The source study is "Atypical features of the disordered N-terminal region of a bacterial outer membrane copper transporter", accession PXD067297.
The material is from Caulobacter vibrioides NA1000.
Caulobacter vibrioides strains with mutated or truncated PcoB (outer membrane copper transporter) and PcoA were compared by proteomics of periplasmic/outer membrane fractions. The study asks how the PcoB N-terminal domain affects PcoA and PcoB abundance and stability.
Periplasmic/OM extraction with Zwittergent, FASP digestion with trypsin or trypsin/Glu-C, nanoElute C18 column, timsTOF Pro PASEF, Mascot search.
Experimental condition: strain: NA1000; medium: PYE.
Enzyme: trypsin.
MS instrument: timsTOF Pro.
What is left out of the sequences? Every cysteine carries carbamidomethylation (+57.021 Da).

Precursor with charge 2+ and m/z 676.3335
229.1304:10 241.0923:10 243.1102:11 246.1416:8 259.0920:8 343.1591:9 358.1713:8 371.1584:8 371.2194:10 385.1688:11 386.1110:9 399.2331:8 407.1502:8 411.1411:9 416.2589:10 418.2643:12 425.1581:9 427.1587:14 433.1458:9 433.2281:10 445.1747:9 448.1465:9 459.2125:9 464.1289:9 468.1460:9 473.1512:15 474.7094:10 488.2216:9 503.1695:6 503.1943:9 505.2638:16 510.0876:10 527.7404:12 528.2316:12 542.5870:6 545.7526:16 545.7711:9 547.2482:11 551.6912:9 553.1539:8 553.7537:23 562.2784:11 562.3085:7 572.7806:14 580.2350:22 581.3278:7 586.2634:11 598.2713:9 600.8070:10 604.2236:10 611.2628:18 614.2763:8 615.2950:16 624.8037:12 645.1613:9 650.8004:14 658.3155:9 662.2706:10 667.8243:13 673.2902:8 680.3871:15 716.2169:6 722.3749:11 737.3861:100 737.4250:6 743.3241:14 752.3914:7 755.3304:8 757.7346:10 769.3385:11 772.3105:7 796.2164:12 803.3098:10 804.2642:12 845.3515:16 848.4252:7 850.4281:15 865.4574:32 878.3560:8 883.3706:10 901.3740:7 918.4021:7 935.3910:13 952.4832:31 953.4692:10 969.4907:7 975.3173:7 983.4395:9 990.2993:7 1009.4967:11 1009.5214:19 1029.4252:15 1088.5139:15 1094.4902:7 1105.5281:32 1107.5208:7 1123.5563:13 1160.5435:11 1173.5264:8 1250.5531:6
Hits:
1) DLNGSQGTYQLR (99%)
Calculated mass: 1350.6528 Da
Intensity explained: 28%
Backbone bonds with an ion: 6 of 11
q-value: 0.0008
Protein's organism: Caulobacter vibrioides
Measured neutral mass: 1350.652 Da
Termini: one end was not made by the enzyme
Annotated peaks: 416.26 (y3); 737.39 (y6); 865.46 (y7); 433.23 (y7++); 952.48 (y8); 1009.50 (y9); 505.26 (y9++); 1123.56 (y10); 562.28 (y10++); 343.16 (b3); 399.23 (y3-NH3); 562.31 (y4-NH3); 848.43 (y7-NH3); 1105.53 (y10-H2O); 755.33 (b8-H2O); 918.40 (b9-H2O); 1160.54 (b11-NH3); 667.82 (precursor-NH3++)